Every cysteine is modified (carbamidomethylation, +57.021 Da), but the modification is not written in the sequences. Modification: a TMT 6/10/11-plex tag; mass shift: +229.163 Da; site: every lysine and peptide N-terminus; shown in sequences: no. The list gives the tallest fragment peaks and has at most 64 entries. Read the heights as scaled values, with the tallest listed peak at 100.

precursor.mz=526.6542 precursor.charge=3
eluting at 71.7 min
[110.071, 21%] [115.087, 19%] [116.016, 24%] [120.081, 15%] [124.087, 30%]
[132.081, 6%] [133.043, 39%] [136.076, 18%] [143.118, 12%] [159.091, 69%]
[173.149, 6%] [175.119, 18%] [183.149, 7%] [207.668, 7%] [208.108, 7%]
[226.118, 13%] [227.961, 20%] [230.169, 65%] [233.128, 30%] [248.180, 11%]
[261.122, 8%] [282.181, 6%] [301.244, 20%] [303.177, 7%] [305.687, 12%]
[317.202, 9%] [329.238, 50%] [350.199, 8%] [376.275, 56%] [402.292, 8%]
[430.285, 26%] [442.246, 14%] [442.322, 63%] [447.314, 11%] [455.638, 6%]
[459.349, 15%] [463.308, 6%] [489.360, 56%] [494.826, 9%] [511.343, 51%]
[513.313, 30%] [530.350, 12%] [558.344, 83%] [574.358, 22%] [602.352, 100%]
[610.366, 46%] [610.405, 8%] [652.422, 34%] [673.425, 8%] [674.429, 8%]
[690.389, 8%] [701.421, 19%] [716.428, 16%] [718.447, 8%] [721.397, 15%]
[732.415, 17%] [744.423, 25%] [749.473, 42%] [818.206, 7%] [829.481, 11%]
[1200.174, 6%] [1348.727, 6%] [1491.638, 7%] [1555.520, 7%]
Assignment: VICVQPYLK - 0.99
Mods: only the fixed ones; Calculated mass: 1576.9417 Da; Mass error: -0.6 ppm; Share of listed intensity explained: 42%; Bonds covered: 8 of 8; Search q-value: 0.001; Protein match: Protein mesh (mesh, Q0KHY3); Position in protein: 489-497; Organism: Drosophila melanogaster; Order taken from the database: none
Peak annotations: 133.043 -> imm C(cam); 136.076 -> imm Y; 230.169 -> cleaved tag; 301.244 -> a1; 329.238 -> b1; 376.275 -> y1; 442.322 -> b2; 489.360 -> y2; 574.358 -> a3; 602.352 -> b3; 652.422 -> y3; 673.425 -> a4; 701.421 -> b4; 749.473 -> y4; 829.481 -> b5

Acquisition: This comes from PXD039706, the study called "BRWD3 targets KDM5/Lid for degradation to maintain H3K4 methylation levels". Sample: Drosophila melanogaster. Experimental condition: material: embryos; time: 18-24 h after egg laying; extract: anti-HA immunoprecipitation; mixed conditions: BRWD3-HA IP and Oregon-R control IP, 3 replicates each. The sample was digested using trypsin. Instrument used: Orbitrap Fusion. Fragmentation used: HCD.